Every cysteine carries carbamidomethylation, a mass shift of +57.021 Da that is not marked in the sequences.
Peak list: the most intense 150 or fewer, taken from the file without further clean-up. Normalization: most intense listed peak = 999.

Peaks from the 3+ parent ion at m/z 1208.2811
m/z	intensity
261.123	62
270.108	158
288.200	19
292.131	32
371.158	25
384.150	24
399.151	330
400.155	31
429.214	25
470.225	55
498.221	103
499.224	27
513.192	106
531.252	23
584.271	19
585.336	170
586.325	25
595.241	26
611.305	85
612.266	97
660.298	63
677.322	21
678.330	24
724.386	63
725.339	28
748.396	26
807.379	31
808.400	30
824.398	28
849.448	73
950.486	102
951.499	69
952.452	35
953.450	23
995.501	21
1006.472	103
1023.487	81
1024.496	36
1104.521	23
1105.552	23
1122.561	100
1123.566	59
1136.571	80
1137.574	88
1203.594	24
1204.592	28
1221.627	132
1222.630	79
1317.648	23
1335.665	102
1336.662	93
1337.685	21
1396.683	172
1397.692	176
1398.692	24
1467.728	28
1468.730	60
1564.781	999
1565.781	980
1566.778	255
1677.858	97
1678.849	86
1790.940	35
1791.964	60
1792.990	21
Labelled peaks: 288.200 y(2) | 585.336 y(5) | 748.396 y(6) | 849.448 y(7) | 950.486 y(8) | 1136.571 y(9) | 1396.683 y(11) | 1467.728 y(12) | 1564.781 y(13) | 1677.858 y(14) | 1790.940 y(15) | 677.322 b(6) | 824.398 b(7) | 952.452 b(8) | 1023.487 b(9) | 1122.561 b(10) | 1221.627 b(11) | 1335.665 b(12) | 660.298 b(6)-NH3 | 807.379 b(7)-NH3 | 1006.472 b(9)-NH3 | 1203.594 b(11)-H2O | 1204.592 b(11)-NH3 | 1317.648 b(12)-H2O | 261.123 internal-PY | 270.108 internal-PGD | 292.131 internal-YQ | 384.150 internal-NPGD | 399.151 internal-PGDE | 429.214 internal-PAPY | 498.221 internal-PGDEV | 611.305 internal-PGDEVL | 400.155 internal-PGDE isotope | 499.224 internal-PGDEV isotope | 953.450 b(8) isotope | 1024.496 b(9) isotope | 1123.566 b(10) isotope | 1137.574 y(9) isotope | 1222.630 b(11) isotope | 1336.662 b(12) isotope | 1397.692 y(11) isotope | 1398.692 y(11) 2nd isotope | 1565.781 y(13) isotope | 1566.778 y(13) 2nd isotope | 1678.849 y(14) isotope
Best hit: QSVYQAFQAVVNPGDEVLLPAPYWTTYPEAIR (confidence 99%)
Molecular formula: C169H248N40O49; Precursor mass error: +2.0 ppm; Intensity explained: 87%; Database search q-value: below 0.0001; Neutral mass: 3621.821 Da

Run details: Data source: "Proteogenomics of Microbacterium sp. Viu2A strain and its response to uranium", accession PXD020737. The biological source of the sample is Microbacterium sp. Sample details: strain: Viu2A. Protein cleavage by trypsin. Instrument of acquisition: Q Exactive HF.